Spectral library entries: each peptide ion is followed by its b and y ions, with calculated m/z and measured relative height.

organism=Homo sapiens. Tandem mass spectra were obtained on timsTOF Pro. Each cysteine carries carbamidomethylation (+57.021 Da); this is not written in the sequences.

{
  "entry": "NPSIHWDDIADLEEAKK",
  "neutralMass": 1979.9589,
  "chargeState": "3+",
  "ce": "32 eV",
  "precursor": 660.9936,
  "mz_values": [212.103, 275.208, 346.245, 416.724, 452.243, 475.287, 483.209, 508.785, 539.751, 549.278, 575.270, 604.330, 623.812, 632.783, 689.325, 716.851, 717.414, 735.357, 753.847, 785.381, 832.441, 841.923, 850.384, 885.439, 903.478, 933.965, 965.411, 1016.562, 1078.495, 1131.589, 1246.616, 1264.559],
  "intensity_values": [5513, 4485, 7500, 5366, 10000, 7280, 4485, 5586, 4780, 4927, 4631, 6763, 3750, 3530, 2793, 2793, 8384, 5146, 3970, 7354, 6250, 3381, 883, 8457, 4119, 3381, 3677, 2500, 3381, 2427, 809, 3088],
  "assignment": ["b(2)", "y(2)", "y(3)", "y(7)++", "y(8)++", "y(4)", "b(8)++", "y(9)++", "b(9)++", "b(5)", "b(10)++", "y(5)", "y(11)++", "b(11)++", "b(12)++", "y(12)++", "y(6)", "b(6)", "b(13)++", "y(13)++", "y(7)", "y(14)++", "b(7)", "y(15)++", "y(8)", "y(16)++", "b(8)", "y(9)", "b(9)", "y(10)", "y(11)", "b(11)"]
}

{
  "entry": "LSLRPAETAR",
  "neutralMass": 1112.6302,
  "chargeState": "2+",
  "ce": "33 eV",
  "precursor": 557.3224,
  "mz_values": [246.156, 314.207, 347.204, 470.309, 476.246, 547.283, 567.361, 638.398, 644.336, 767.441, 868.489, 913.521, 939.526, 1000.553],
  "intensity_values": [4526, 3379, 6353, 3582, 3176, 2634, 1824, 3176, 10000, 2568, 3311, 1892, 2771, 1621],
  "assignment": ["y(2)", "b(3)", "y(3)", "b(4)", "y(4)", "y(5)", "b(5)", "b(6)", "y(6)", "b(7)", "b(8)", "y(8)", "b(9)", "y(9)"]
}

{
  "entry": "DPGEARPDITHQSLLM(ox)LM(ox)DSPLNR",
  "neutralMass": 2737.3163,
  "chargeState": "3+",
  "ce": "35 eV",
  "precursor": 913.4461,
  "mz_values": [499.299, 586.331, 595.283, 626.289, 701.358, 702.829, 815.913, 843.919, 848.393, 1008.498, 1019.490, 1120.520, 1549.771],
  "intensity_values": [4285, 3572, 5142, 3000, 7856, 5713, 5859, 10000, 6001, 7427, 8569, 8286, 3286],
  "assignment": ["y(4)", "y(5)", "b(11)++", "b(6)", "y(6)", "b(13)++", "b(15)++", "y(14)++", "y(7)", "y(17)++", "b(18)++", "b(20)++", "y(13)"]
}

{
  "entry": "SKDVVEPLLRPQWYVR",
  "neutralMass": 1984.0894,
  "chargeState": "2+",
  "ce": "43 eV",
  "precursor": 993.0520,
  "mz_values": [331.161, 430.230, 529.298, 658.341, 848.441],
  "intensity_values": [10000, 7300, 7461, 8887, 9365],
  "assignment": ["b(3)", "b(4)", "b(5)", "b(6)", "y(6)"]
}

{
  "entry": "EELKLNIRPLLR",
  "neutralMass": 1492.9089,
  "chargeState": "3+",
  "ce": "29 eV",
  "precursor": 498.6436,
  "mz_values": [259.092, 384.266, 401.287, 441.288, 497.830, 498.340, 561.877, 603.864, 618.419, 682.940, 727.398, 767.525, 881.568, 994.652],
  "intensity_values": [956, 1584, 1305, 4126, 10000, 5503, 5640, 1399, 8579, 2098, 839, 886, 1632, 1119],
  "assignment": ["b(2)", "y(6)++", "y(3)", "y(7)++", "y(8)++", "y(4)", "y(9)++", "b(10)++", "y(10)++", "y(11)++", "b(6)", "y(6)", "y(7)", "y(8)"]
}

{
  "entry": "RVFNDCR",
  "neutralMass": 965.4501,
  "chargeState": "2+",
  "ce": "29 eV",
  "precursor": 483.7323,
  "mz_values": [256.177, 335.150, 403.245, 450.177, 517.288, 564.219, 632.315, 711.288, 792.346, 810.356],
  "intensity_values": [956, 9019, 402, 485, 1606, 1829, 10000, 3145, 1149, 2825],
  "assignment": ["b(2)", "y(2)", "b(3)", "y(3)", "b(4)", "y(4)", "b(5)", "y(5)", "b(6)", "y(6)"]
}

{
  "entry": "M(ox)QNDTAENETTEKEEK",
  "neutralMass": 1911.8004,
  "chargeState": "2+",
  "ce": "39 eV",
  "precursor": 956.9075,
  "mz_values": [390.144, 405.198, 505.171, 606.219, 662.336, 993.474, 1049.384, 1408.644],
  "intensity_values": [8115, 8262, 10000, 6812, 4348, 1740, 7100, 4639],
  "assignment": ["b(3)", "y(3)", "b(4)", "b(5)", "y(5)", "y(8)", "b(9)", "y(12)"]
}